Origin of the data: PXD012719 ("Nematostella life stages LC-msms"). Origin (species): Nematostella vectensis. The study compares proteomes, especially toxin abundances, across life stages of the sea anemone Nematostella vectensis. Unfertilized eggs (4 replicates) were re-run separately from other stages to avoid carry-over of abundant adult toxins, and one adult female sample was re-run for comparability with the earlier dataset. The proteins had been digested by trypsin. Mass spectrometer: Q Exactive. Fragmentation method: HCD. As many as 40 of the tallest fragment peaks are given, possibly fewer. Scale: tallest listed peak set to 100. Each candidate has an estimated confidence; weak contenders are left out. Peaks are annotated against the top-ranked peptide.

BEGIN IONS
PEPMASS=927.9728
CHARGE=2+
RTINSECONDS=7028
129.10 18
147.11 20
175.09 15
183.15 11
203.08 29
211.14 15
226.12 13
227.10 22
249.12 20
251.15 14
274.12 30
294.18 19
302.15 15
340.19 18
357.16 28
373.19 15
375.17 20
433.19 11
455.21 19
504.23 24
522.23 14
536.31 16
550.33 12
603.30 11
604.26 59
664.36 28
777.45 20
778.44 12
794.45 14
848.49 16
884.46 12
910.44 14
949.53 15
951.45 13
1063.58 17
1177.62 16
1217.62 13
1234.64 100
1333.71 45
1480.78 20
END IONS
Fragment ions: [(147.11, "y1 +K"), (294.18, "y2 +F"), (536.31, "y4 +EL"), (664.36, "y5 +Q"), (777.45, "y6 +I"), (848.49, "y7 +A"), (949.53, "y8 +T"), (1063.58, "y9 +N"), (1177.62, "y10 +N"), (1234.64, "y11 +G"), (1333.71, "y12 +V"), (1480.78, "y13 +F"), (203.08, "b2 +MA"), (274.12, "b3 +A"), (375.17, "b4 +T"), (522.23, "b5 +F"), (129.10, "y1-H2O"), (1217.62, "y11-NH3"), (357.16, "b4-H2O"), (504.23, "b5-H2O"), (603.30, "b6-H2O"), (175.09, "a2"), (249.12, "int. TF")]
Peptide call: MAATFVGNNTAIQELFK (confidence 99%)
PTMs: none
Mass error: -1.9 ppm
Explained intensity: 66%
Species: Nematostella vectensis
Order not shown by the fragments: M1-A2, E14-L15